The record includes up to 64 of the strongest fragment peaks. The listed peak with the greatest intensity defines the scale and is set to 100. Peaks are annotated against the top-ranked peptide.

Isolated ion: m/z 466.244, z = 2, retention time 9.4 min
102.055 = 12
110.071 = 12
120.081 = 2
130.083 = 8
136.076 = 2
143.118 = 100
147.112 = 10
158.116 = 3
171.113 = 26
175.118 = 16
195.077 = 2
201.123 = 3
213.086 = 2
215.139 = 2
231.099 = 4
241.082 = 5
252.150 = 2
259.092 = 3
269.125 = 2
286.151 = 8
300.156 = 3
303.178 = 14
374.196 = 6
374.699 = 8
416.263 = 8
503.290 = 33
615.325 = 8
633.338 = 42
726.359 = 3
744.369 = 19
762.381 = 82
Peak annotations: 175.118 y1, 303.178 y2, 416.263 y3, 503.290 y4, 252.150 y4²⁺, 171.113 b2, 300.156 b3, 286.151 y2-NH3, 143.118 a2, 201.123 int. SL, 231.099 int. EE-CO, 241.082 int. EE-H2O, 259.092 int. EE, 102.055 imm. E
Proposed peptide: GLEESLQR (99%)
Molecular formula: C38H66N12O15 | Explained intensity: 52% | Backbone bonds with an ion: 6 of 7 | Measured neutral mass: 930.473 Da | Residues the ladder does not order: G1-L2

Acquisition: Protease used: trypsin.